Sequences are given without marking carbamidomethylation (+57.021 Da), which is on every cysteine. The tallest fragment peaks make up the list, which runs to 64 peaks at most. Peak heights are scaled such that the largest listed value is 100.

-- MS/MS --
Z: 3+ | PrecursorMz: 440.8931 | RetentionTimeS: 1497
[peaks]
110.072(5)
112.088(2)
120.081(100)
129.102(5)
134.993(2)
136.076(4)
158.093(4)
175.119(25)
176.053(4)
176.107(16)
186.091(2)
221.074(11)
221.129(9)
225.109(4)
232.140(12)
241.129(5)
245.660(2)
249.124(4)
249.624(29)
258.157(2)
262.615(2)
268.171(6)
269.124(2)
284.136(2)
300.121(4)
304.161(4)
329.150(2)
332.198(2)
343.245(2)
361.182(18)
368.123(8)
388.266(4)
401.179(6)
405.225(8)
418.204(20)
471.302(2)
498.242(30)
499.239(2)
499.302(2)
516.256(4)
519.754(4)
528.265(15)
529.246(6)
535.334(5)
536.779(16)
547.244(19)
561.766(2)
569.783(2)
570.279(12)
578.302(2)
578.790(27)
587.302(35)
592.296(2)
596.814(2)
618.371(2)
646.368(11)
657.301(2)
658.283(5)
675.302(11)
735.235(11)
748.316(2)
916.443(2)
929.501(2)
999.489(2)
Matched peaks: 112.088 (immonium R-NH3), 120.081 (immonium F), 158.093 (y1-NH3), 175.119 (y1), 221.129 (a2), 249.124 (b2), 258.157 (int TR), 304.161 (y2), 329.150 (y5-H2O++), 401.179 (y3-NH3), 405.225 (b3), 418.204 (y3), 499.302 (int TRLQ), 528.265 (y8-NH3++), 536.779 (y8++), 547.244 (y4), 578.302 (y9-H2O++), 578.790 (y9-NH3++), 587.302 (y9++), 618.371 (a5), 646.368 (b5), 657.301 (y5-H2O), 658.283 (y5-NH3), 675.302 (y5), 916.443 (y7), 999.489 (b8-H2O)
Likeliest peptide: FTRLQQENER, 99%
Elemental formula: C55H89N19O19
Precursor error: -0.6 ppm
Measured neutral mass: 1319.657 Da

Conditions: Material from Homo sapiens was analysed. Fragmentation method: HCD.